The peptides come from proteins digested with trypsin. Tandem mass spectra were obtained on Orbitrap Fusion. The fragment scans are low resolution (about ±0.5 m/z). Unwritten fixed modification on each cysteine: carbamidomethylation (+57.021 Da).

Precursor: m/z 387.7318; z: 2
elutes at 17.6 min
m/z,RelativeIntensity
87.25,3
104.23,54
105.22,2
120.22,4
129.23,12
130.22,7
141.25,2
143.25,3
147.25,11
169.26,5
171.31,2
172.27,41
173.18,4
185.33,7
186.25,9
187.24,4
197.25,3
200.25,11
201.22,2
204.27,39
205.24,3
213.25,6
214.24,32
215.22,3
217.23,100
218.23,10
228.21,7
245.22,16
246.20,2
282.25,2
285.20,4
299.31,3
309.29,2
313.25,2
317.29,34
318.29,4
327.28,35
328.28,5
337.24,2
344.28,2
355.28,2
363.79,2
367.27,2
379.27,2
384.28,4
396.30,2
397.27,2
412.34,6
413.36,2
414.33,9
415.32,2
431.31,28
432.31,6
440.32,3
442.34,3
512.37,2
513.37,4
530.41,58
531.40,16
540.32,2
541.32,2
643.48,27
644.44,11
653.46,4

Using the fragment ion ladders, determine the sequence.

The precursor, m/z 387.7318 with charge state 2+, has neutral mass 773.449 Da.

Here is the y series, read from the C-terminus and starting from water plus a proton (19.018):
y1 147.25: +128.23 = K/Q
y2 204.27: +57.02 = G
y3 317.29: +113.02 = L/I
y4 431.31: +114.02 = N
y5 530.41: +99.10 = V
y6 643.48: +113.07 = L/I
From the last y ion to the whole peptide (MH+): 130.98 = M

Matched to MLVNIGK, 773.447 Da calc. Note that the steps do not separate L from I or K from Q.

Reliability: 99%
Ion assignments: 129.23 -> y1-H2O | 147.25 -> y1 | 186.25 -> y2-H2O | 204.27 -> y2 | 217.23 -> a2 | 245.22 -> b2 | 299.31 -> y3-H2O | 317.29 -> y3 | 414.33 -> y4-NH3 | 415.32 -> y4-NH3 isotope | 431.31 -> y4 | 432.31 -> y4 isotope | 440.32 -> b4-H2O | 513.37 -> y5-NH3 | 530.41 -> y5 | 531.40 -> y5 isotope | 643.48 -> y6 | 644.44 -> y6 isotope